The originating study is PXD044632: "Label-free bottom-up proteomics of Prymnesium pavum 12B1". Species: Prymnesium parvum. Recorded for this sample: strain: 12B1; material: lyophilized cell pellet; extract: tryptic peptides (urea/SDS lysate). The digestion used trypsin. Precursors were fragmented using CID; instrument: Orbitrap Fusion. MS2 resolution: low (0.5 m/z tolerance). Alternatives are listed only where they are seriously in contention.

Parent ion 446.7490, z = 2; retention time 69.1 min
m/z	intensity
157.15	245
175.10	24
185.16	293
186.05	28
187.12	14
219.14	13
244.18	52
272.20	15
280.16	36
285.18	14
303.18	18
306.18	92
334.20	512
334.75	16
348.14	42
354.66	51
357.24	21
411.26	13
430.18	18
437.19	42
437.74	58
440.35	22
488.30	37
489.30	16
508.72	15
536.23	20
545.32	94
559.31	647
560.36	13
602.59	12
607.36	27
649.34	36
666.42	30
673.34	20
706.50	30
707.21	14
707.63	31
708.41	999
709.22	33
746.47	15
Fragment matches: 244.18 (y2 +PK), 357.24 (y3 +L), 488.30 (y4 +M), 545.32 (y5 +G), 708.41 (y6 +Y), 354.66 (y6²⁺), 185.16 (b2 +AI), 348.14 (b3 +Y), 536.23 (b5 +GM), 649.34 (b6 +L), 157.15 (a2), 437.74 (parent-H2O²⁺), 489.30 (y4 M+1), 709.22 (y6 M+1)
Assignment: AIYGMLPK
Reliability: confident, 99%
PTMs: none
Error: -6.0 ppm
Matched intensity: 54%
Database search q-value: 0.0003
Protein: Uncharacterized protein (AB1Y20_021636, A0AB34JJA2)
Residues: 150-157
Species: Prymnesium parvum
Measured neutral mass: 891.483 Da
Order not fixed by the main ion series: A1-I2, P7-K8